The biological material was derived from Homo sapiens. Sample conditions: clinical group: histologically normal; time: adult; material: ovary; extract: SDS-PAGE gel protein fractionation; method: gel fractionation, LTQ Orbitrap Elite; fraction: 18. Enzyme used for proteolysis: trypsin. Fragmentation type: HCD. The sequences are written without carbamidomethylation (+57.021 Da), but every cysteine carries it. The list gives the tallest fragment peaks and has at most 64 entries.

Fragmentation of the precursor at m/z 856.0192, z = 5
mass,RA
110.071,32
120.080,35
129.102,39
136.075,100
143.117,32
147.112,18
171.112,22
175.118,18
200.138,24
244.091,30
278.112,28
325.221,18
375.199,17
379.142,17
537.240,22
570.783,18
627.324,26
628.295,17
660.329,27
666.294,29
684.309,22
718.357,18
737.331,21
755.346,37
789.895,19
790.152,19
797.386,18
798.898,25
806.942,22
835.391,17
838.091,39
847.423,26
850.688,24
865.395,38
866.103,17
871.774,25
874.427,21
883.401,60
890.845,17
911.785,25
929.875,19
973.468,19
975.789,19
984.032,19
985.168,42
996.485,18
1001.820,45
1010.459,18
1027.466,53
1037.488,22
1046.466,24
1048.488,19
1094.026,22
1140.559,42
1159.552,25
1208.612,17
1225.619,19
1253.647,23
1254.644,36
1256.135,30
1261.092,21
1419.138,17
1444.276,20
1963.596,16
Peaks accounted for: 147.11 y1 | 375.20 y4 | 660.33 y7 | 797.39 y8 | 1027.47 y10 | 1140.56 y11 | 570.78 y11^2 | 1253.65 y12 | 627.32 y12^2 | 1037.49 y19^2 | 1094.03 y20^2 | 1256.14 y23^2 | 537.24 b6 | 684.31 b7 | 755.35 b8 | 883.40 b9 | 1046.47 b10 | 129.10 y1-H2O | 1010.46 y10-NH3 | 789.90 y15-NH3^2 | 666.29 b7-H2O | 737.33 b8-H2O | 865.40 b9-H2O | 628.30 b12-H2O^2 | 143.12 internal LG-CO | 171.11 internal LG | 244.09 internal DQ | 278.11 internal YN | 325.22 internal PVK | 110.07 H immonium | 120.08 F immonium | 136.08 Y immonium | 1254.64 y12 M+1
Candidates, best first:
- EGAAHAFAQYNLDQFTPVKIEGYEDQVLITEHGDLGNGK as its M+1 isotope 85%
- none of these 15%
Formula: C190H284N50O63 | Calculated monoisotopic mass: 4274.0556 Da | From protein: F-actin-capping protein subunit alpha-2 (CAPZA2, P47755) | Position in protein: 48-86 | Order not fixed by the main ion series: E1-A6, N11-T16, P17-K19, E21-V27, T30-E31, G33-L35, G36-G38